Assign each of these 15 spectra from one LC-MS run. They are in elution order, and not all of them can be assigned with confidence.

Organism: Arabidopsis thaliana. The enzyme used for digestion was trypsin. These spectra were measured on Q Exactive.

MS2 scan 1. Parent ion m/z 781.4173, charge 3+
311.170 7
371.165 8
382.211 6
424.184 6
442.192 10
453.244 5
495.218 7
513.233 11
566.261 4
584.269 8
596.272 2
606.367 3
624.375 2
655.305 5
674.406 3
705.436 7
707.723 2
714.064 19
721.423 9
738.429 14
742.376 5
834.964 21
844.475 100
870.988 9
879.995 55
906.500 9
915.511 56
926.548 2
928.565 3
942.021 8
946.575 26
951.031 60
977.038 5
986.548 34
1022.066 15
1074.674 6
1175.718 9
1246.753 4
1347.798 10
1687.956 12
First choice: DSPAAAAAPDGATATKPKPP(ox)PIGPK
Confidence: doubtful, 25%
Alternatives: DSPAAAAAPDGATATKPKPPP(ox)IGPK, doubtful, 25%; DSPAAAAAPDGATATKPKPPPIGP(ox)K, doubtful, 25%
Annotated peaks, assuming the first:
mz,ion
311.170,int(PAAA)
382.211,int(PAAAA)
424.184,b5-H2O
442.192,b5
453.244,int(PAAAAA)
495.218,b6-H2O
513.233,b6
566.261,b7-H2O
584.269,b7
624.375,y6
655.305,b8
674.406,y13++
714.064,y23+++
721.423,y7
738.429,y15++
844.475,y17++
870.988,y18-H2O++
879.995,y18++
906.500,y19-H2O++
915.511,y19++
942.021,y20-H2O++
946.575,y9
951.031,y20++
986.548,y21++
1022.066,y22++
1074.674,y10
1175.718,y11
1246.753,y12
1347.798,y13
1687.956,y17

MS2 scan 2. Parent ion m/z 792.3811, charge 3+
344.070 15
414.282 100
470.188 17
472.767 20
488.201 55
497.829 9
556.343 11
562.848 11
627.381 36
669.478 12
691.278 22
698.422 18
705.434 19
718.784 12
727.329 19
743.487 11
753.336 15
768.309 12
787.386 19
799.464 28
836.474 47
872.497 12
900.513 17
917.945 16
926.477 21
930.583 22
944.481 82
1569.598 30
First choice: AAEDTPPATASSDSSSTTAAAAPAKV
Confidence: fairly confident, 90%
Alternatives: none close
Chemical formula: C97H159N27O42; Precursor error: +3.3 ppm; Cleavage: one end was not made by the enzyme
Annotated peaks:
mz,ion
470.188,b5-H2O
488.201,b5
556.343,y6
627.381,y7
698.422,y8
753.336,b8
799.464,y9
900.513,y10
944.481,y21++

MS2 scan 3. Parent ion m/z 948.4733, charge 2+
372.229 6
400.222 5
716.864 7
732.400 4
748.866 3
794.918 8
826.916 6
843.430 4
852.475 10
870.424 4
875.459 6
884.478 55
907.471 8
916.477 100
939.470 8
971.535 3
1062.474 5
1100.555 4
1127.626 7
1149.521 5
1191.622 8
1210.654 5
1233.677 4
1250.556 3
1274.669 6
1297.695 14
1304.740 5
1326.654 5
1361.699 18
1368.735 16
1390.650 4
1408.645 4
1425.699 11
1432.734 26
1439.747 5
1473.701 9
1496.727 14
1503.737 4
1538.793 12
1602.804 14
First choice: SGVGVASM(diox)GVMRPELVM(ox)K
Confidence: doubtful, 30%
Alternatives: SGVGVASMGVM(diox)RPELVM(ox)K, doubtful, 10%
Annotated peaks, assuming the first:
mz,ion
372.229,a5
400.222,b5
732.400,y6
748.866,y13++
794.918,y15-CH4SO++
826.916,y15++
916.477,prec-CH4SO++
939.470,prec-H2O++
1274.669,y11-CH4SO
1361.699,y12-CH4SO
1390.650,b14
1425.699,y12
1432.734,y13-CH4SO
1496.727,y13
1503.737,b15
1602.804,b16

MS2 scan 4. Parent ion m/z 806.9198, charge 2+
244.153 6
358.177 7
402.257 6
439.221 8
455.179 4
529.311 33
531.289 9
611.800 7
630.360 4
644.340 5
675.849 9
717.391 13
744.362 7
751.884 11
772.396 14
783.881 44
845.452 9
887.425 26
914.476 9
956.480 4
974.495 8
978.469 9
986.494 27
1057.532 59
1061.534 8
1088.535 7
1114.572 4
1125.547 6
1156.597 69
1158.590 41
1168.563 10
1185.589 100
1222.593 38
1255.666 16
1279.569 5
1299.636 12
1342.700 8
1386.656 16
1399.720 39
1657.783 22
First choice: NVGSVVAVDQDPK(fo)TR
Confidence: leaning, 80%
Alternatives: NVGSVVAVDQDPKT(fo)R, doubtful, 5%
Annotated peaks, assuming the first:
mz,ion
358.177,b4
529.311,y4
644.340,y5
772.396,y6
887.425,y7
986.494,y8
1057.532,y9
1156.597,y10
1255.666,y11
1342.700,y12
1399.720,y13

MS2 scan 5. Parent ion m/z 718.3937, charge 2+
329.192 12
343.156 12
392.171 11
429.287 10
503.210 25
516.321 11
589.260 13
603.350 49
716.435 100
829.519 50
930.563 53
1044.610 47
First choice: YDLNTIISSK(cam)PK
Confidence: leaning, 65%
Alternatives: YDLNTIISSKPK(cam), doubtful, 5%
Annotated peaks, assuming the first:
mz,ion
429.287,y3
516.321,y4
589.260,b5-H2O
603.350,y5
716.435,y6
829.519,y7
930.563,y8
1044.610,y9

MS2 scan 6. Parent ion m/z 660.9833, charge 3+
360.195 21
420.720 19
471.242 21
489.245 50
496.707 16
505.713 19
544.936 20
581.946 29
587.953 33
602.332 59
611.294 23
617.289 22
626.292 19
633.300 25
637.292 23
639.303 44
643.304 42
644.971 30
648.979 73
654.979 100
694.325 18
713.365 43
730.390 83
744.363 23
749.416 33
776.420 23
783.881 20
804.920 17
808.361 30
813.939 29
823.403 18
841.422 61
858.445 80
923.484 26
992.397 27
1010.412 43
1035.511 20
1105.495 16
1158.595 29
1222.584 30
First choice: NSEELREGAIQQLENAR and an aluminium ion in place of three protons (+23.958 Da), position not fixed by the fragments
Confidence: fairly confident, 90%
Alternatives: none close
From protein: ATP synthase subunit b, chloroplastic (atpF, P56759); Protein positions: 66-82; Taxon: Arabidopsis thaliana
Annotated peaks:
mz,ion
360.195,y3
420.720,y7-H2O++
471.242,y4-H2O
489.245,y4
496.707,b9-H2O++
505.713,b9++
602.332,y5
617.289,b11-H2O++
626.292,b11++
654.979,prec-H2O+++
713.365,y6-NH3
730.390,y6
749.416,y13++
804.920,y14-H2O++
813.939,y14++
841.422,y7-NH3
858.445,y7
992.397,b9-H2O
1010.412,b9
1105.495,b10-H2O

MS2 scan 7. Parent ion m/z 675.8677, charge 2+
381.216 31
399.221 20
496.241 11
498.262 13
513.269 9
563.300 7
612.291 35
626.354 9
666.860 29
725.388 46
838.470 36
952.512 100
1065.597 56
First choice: EK(fo)LNLINSTYK
Confidence: tentative, 60%
Alternatives: (fo)-EKLNLINSTYK, doubtful, 30%
From protein: ATP synthase subunit b, chloroplastic (atpF, P56759); Protein positions: 106-116; Taxon: Arabidopsis thaliana
Annotated peaks, assuming the first:
mz,ion
381.216,b3-H2O
399.221,b3
496.241,b4-NH3
498.262,y4
513.269,b4
626.354,b5
666.860,prec-H2O++
725.388,y6
838.470,y7
952.512,y8
1065.597,y9

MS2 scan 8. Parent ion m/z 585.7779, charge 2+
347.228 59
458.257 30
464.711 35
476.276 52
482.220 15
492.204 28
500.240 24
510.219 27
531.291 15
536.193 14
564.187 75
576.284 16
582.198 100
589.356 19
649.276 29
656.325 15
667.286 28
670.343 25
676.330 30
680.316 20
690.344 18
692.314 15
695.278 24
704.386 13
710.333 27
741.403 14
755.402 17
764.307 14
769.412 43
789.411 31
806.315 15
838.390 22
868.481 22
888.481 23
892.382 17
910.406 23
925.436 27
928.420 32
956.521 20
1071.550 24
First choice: ELAEDIESLK + an aluminium ion in place of three protons (+23.958 Da) (site open)
Confidence: fairly confident, 90%
Alternatives: none close
Annotated peaks:
mz,ion
347.228,y3
458.257,y4-H2O
464.711,y8++
476.276,y4
564.187,b5-H2O
582.198,b5
589.356,y5
667.286,a6
695.278,b6
704.386,y6
806.315,b7-H2O
910.406,y8-H2O
928.420,y8

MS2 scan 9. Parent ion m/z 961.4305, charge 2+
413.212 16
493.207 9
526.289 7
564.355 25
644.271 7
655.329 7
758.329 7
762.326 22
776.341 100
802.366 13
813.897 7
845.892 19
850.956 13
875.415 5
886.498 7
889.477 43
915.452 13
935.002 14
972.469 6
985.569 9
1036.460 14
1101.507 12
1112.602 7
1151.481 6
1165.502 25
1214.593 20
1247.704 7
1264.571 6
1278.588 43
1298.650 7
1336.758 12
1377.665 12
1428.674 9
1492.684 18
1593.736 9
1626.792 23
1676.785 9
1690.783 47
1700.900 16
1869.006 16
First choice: no peptide assigned

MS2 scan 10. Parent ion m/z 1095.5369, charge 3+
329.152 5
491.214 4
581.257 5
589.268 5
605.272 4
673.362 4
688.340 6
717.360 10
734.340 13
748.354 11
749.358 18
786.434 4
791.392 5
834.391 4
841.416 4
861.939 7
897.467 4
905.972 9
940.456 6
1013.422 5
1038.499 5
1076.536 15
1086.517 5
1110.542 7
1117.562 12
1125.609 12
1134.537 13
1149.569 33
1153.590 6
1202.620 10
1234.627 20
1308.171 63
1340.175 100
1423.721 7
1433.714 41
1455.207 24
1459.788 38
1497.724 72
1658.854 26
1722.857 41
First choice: EFVDNPNGLFSAQAAPKPPPAMYFITEGM(ox)K picked at isotope +1
Confidence: leaning, 80%
Alternatives: EFVDN(deam)PNGLFSAQAAPKPPPAMYFITEGM(ox)K, doubtful, 5%
Annotated peaks, assuming the first:
mz,ion
491.214,b4
581.257,y5
717.360,y13-CH4SO++
749.358,y13++
841.416,y7
861.939,y15++
897.467,y16++
1149.569,y21++
1202.620,y23-CH4SO++
1234.627,y23++
1308.171,y25-CH4SO++
1340.175,y25++
1433.714,y13-CH4SO
1497.724,y13
1722.857,y15

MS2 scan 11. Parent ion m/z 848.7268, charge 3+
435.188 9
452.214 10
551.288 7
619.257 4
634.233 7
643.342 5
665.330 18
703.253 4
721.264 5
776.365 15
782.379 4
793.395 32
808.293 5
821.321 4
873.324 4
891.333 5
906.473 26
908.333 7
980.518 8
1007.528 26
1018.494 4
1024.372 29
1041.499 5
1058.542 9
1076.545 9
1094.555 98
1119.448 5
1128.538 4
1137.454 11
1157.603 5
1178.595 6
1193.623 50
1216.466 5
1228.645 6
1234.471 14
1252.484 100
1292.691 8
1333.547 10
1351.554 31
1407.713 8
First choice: ASGESSDSSTDLDVVSTIQNVW(kyn)DK
Confidence: fairly confident, 90%
Alternatives: none close
Chemical formula: C104H166N28O46; Precursor error: +2.9 ppm
Annotated peaks:
mz,ion
435.188,y3-NH3
452.214,y3
551.288,y4
634.233,b7
665.330,y5
703.253,b8-H2O
721.264,b8
776.365,y6-NH3
793.395,y6
808.293,b9
891.333,b10-H2O
906.473,y7
1007.528,y8
1024.372,b11
1076.545,y9-H2O
1094.555,y9
1119.448,b12-H2O
1137.454,b12
1193.623,y10
1234.471,b13-H2O
1252.484,b13
1292.691,y11
1333.547,b14-H2O
1351.554,b14
1407.713,y12

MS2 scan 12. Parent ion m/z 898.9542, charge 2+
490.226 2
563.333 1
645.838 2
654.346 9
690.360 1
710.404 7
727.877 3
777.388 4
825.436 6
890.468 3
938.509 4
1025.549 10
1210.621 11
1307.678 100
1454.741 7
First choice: VDQFPGQSIDFFGALR
Confidence: confident, 99%
Alternatives: none close
Chemical formula: C83H121N21O24; Precursor error: +2.5 ppm; Cleavage: one end was not made by the enzyme
Annotated peaks:
mz,ion
490.226,b4
563.333,y5
645.838,y12-NH3++
654.346,y12++
710.404,y6
727.877,y13++
825.436,y7
938.509,y8
1025.549,y9
1210.621,y11
1307.678,y12
1454.741,y13

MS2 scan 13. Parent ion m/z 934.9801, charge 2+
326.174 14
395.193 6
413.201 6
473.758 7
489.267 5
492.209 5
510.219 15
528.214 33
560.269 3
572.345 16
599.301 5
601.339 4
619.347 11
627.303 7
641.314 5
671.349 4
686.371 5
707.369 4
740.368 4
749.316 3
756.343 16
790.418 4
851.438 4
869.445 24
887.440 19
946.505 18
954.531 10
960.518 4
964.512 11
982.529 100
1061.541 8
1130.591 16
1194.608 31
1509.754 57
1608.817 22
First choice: KFETLSYLPDLSDVEL
Confidence: fairly confident, 90%
Alternatives: none close
Chemical formula: C86H133N17O29; Precursor error: +0.1 ppm; Cleavage: one end was not made by the enzyme
Annotated peaks:
mz,ion
326.174,int(LPD)
601.339,b5-H2O
619.347,b5
627.303,int(PDLSDV)
851.438,b7-H2O
869.445,b7
887.440,y8
954.531,a8
964.512,b8-H2O
982.529,b8
1194.608,b10
1509.754,b13
1608.817,b14

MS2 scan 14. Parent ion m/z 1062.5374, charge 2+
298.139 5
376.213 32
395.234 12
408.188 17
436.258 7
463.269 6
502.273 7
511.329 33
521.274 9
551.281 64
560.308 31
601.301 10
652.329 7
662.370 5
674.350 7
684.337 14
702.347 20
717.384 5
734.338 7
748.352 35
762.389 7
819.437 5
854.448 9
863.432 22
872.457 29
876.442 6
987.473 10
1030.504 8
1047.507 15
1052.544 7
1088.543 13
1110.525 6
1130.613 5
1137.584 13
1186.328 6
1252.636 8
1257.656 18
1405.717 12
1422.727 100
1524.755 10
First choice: EAPVGFTPPQLDPNTPSPIF
Confidence: fairly confident, 90%
Alternatives: none close
Chemical formula: C99H146N22O30; Precursor error: +1.3 ppm; Cleavage: one end was not made by the enzyme
Annotated peaks:
mz,ion
298.139,b3
436.258,int(PPQL)
551.281,int(PPQLD)
560.308,y5
601.301,b6
674.350,a7
684.337,b7-H2O
702.347,b7
854.448,y8-H2O
872.457,y8
987.473,y9
1137.584,b11
1252.636,b12
1405.717,y13-NH3
1422.727,y13

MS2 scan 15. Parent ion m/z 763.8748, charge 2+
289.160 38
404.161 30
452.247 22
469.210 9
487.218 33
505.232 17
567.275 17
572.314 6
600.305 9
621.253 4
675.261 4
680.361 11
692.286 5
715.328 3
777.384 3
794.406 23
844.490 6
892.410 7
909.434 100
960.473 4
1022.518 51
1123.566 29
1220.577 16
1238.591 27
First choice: (fo)-LFDTIDNLDYAAK
Confidence: fairly confident, 85%
Alternatives: none close
Chemical formula: C69H103N15O24; Precursor error: +3.3 ppm
Annotated peaks:
mz,ion
289.160,b2
452.247,y4
487.218,b4-H2O
505.232,b4
567.275,y5
600.305,b5-H2O
680.361,y6
715.328,b6-H2O
777.384,y7-NH3
794.406,y7
892.410,y8-NH3
909.434,y8
960.473,b8
1022.518,y9
1123.566,y10
1220.577,y11-H2O
1238.591,y11